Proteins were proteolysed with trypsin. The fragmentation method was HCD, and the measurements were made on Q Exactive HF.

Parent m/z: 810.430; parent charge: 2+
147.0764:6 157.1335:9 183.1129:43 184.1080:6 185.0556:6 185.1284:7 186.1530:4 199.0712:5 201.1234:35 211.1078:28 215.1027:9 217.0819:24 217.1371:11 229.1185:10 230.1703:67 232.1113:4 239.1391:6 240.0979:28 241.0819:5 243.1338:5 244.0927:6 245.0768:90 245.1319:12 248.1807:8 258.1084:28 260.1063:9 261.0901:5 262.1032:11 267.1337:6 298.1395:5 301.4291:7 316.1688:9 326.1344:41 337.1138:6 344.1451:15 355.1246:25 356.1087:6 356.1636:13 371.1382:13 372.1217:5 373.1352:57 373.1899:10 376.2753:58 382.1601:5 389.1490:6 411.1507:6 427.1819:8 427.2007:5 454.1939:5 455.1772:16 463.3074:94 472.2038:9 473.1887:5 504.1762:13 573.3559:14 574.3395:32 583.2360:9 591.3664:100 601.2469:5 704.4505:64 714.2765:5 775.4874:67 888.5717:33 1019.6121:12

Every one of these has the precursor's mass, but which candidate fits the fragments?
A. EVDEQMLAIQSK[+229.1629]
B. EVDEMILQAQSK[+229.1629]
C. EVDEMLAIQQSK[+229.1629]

Candidate A. Matched fragment ions of the b and y series: 12 for A, 7 for B and 7 for C.

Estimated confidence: 99%
Marked peaks:
ion	m/z
int(LA-CO)	157.1335
int(LA)	185.1284
a2	201.1234
b2-H2O	211.1078
int(VD)	215.1027
int(DE-CO)	217.0819
int(ML-CO)	217.1371
b2	229.1185
tag ion	230.1703
int(QM-CO)	232.1113
int(EQ-H2O)	240.0979
int(DE)	245.0768
int(ML)	245.1319
int(EQ)	258.1084
int(QM)	260.1063
int(MLA)	316.1688
b3-H2O	326.1344
b3	344.1451
int(DEQ-H2O)	355.1246
int(EQM-H2O)	371.1382
int(DEQ)	373.1352
int(QML)	373.1899
y1	376.2753
int(EQM)	389.1490
b4-H2O	455.1772
y2	463.3074
int(VDEQ)	472.2038
b4	473.1887
int(DEQM)	504.1762
y3-H2O	573.3559
y8²⁺	574.3395
b5-H2O	583.2360
y3	591.3664
b5	601.2469
y4	704.4505
b6-H2O	714.2765
y5	775.4874
y6	888.5717
y7	1019.6121